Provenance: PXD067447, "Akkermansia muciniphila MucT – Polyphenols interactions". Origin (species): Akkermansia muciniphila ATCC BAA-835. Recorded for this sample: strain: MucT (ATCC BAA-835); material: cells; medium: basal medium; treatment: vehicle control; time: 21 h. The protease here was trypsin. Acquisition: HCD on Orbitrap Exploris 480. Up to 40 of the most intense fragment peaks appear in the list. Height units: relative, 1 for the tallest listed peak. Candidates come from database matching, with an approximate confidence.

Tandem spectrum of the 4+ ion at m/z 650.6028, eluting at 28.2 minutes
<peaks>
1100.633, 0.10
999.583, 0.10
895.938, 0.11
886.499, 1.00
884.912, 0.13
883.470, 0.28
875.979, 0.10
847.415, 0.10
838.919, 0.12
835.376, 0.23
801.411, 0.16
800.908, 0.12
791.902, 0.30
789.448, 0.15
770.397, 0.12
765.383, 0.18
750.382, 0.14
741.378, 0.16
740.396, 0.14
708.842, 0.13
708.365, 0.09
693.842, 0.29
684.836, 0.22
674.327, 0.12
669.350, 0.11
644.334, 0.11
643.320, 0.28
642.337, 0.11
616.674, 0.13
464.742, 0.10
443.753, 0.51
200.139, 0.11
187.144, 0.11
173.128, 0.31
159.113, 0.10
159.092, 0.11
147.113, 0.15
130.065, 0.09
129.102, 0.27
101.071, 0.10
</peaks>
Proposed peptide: RNDKQQWTLDTLTLPSKQDLAK
Assignment confidence: 0.90
Formula: C113H187N33O37 | Precursor mass error: +2.1 ppm | Share of listed intensity explained: 62% | Bonds covered: 9 of 21 | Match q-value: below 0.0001 | From protein: OmpA/MotB domain protein (Amuc_0682, B2UPY4) | Measured neutral mass: 2598.382 Da
Peak labels: Imm-Q at 101.071, y1-H2O at 129.102, y1 at 147.113, Imm-W at 159.092, y2-H2O at 200.139, y8(2+) at 443.753, b5 at 642.337, b10(2+) at 643.320, b11-H2O(2+) at 684.836, b11(2+) at 693.842, b12-H2O(2+) at 741.378, b12(2+) at 750.382, b6 at 770.397, y7 at 789.448, b13-H2O(2+) at 791.902, b13(2+) at 800.908, b13(2+)+i at 801.411, y8 at 886.499, y9 at 999.583, y10 at 1100.633